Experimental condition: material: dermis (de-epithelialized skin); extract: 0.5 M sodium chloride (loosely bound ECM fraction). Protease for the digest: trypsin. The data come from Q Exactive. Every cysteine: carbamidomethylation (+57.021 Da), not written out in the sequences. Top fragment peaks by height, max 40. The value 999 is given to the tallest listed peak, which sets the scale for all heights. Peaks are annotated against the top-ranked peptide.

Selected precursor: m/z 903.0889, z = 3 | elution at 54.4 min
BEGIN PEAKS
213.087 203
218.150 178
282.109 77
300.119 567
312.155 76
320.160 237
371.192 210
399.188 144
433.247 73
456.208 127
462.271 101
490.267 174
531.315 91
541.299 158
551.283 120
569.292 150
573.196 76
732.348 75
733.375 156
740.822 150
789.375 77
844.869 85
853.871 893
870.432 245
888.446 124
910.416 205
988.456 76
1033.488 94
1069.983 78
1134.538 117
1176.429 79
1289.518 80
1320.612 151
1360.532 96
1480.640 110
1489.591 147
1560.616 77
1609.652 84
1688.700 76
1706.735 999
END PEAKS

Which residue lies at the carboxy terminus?
The residue is lysine (K).

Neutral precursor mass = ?
(m/z − 1.00728) × 3 = 2706.245 Da.

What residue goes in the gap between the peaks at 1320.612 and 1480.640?
Difference 160.028, in line with cysteine (C) with carbamidomethylation (residue mass 160.031).

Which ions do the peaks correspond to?
internal PD = 213.087, y2 = 218.150, b3-H2O = 282.109, b3 = 300.119, internal PDV = 312.155, internal YGV = 320.160, a4 = 371.192, b4 = 399.188, internal VGLY = 433.247, b5 = 456.208, y5 = 531.315, a6 = 541.299, b6-H2O = 551.283, b6 = 569.292, internal PECGE = 573.196, b7 = 732.348, y7 = 733.375, y13++ = 740.822, b8 = 789.375, y15-H2O++ = 844.869, y15++ = 853.871, y8 = 870.432, b9 = 888.446, y16++ = 910.416, y18++ = 988.456, y9 = 1033.488, y19++ = 1069.983, y10 = 1134.538, y12 = 1320.612, y13 = 1480.640, y15 = 1706.735

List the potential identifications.
SPDVGLYGVIPECGETYHSDLAEAK (confidence 99%)

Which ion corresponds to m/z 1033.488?
m/z 1033.488: y9, the last 9 residues (YHSDLAEAK), charge 1+.

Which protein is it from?
Ras GTPase-activating-like protein IQGAP1 (IQGAP1, P46940), residues 648 to 672.

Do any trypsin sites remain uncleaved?
None were missed.

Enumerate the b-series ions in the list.
b3, b4, b5, b6, b7, b8 and b9.